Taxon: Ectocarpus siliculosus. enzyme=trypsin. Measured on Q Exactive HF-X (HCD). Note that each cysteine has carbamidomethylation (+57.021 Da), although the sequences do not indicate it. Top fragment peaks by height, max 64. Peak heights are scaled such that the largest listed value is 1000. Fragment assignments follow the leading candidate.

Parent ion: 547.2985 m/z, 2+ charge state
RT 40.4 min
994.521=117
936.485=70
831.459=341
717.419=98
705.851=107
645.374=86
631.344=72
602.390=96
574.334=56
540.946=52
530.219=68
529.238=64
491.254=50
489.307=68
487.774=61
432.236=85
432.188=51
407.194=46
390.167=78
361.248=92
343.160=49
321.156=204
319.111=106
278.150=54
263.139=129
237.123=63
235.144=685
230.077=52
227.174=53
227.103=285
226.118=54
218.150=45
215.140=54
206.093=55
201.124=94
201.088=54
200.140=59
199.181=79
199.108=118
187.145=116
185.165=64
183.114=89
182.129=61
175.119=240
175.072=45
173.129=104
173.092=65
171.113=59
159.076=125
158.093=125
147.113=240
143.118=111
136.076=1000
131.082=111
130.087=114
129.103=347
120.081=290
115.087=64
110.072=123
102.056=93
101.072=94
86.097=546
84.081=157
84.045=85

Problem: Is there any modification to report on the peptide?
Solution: No modification to report.

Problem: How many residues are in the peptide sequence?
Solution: It has 9 residues.

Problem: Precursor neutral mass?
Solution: 1092.582 Da, where the mass equals 2 times (m/z − 1.00728).

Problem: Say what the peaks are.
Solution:
mz,ion
147.113,y1+ +K
361.248,y3+ +TL
489.307,y4+ +Q
602.390,y5+ +I
717.419,y6+ +D
831.459,y7+ +N
994.521,y8+ +Y
263.139,b2+ +VY
129.103,y1-H2O+
130.087,y1-NH3+
235.144,a2+
187.145,int(TL-CO)
215.140,int(TL)
230.077,int(ND)
343.160,int(NDI)
84.045,Imm-Q-NH3
84.081,Imm-K-NH3
86.097,Imm-L/I
101.072,Imm-Q
136.076,Imm-Y

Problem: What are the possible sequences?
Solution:
#1 VYNDIQTLK (prob. 0.99)

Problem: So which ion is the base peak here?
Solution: Assignment for m/z 136.076: Imm-Y, i.e. the immonium ion of tyrosine.

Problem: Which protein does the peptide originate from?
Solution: Homoaconitate hydratase, c-terminal part (Esi_0068_0067, D7G5W8), residues 161 to 169.